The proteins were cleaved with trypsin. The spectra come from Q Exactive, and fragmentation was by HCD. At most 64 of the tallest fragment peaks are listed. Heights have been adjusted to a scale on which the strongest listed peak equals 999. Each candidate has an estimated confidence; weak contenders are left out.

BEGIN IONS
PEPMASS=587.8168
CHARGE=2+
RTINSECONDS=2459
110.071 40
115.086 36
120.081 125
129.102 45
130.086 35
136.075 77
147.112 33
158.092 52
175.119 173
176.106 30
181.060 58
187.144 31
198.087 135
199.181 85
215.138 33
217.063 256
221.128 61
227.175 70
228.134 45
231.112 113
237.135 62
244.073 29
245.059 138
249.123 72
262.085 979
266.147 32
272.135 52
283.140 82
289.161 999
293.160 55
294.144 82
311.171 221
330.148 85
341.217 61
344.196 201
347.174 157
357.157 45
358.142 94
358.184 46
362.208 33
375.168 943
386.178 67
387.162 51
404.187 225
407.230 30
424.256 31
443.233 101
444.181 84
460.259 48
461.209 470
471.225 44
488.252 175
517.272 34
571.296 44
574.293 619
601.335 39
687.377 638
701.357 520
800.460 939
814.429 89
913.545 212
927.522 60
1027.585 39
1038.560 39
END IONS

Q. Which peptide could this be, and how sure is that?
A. M[Oxidation]NILIIGN[Deamidated]GGR
Posterior probability: 0.99
Runners-up: nothing close

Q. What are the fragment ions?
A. y3 (289.161), b2 (262.085), b3 (375.168), y8 (800.460), y7 (687.377), y6 (574.293), y5 (461.209), y4 (404.187), b3-CH4SO (311.171), y9 (913.545), y7(2+) (344.196), b4 (488.252), y1 (175.119), a3 (347.174), b2-NH3 (245.059), b2-CH4SO (198.087), b3-NH3 (358.142), internal IL-CO (199.181), y5-NH3 (444.181), internal IL (227.175), y4-H2O (386.178), internal NIL (341.217), y1-NH3 (158.092), y3-NH3 (272.135), y4-NH3 (387.162), a4 (460.259), internal NI (228.134), b3-H2O (357.157), b4-NH3 (471.225), b5 (601.335), y10 (1027.585), b4-CH4SO (424.256), b2-H2O (244.073)

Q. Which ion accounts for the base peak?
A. Peak m/z 289.161 -> y3: the last 3 residues (GGR), charge 1+.

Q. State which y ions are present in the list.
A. y1, y3, y4, y5, y6, y7, y8, y9 and y10.

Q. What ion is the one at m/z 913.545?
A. Identity of m/z 913.545: y9 - the last 9 residues (ILIIGNGGR), charge 1+.

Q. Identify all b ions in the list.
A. b2, b3, b4 and b5.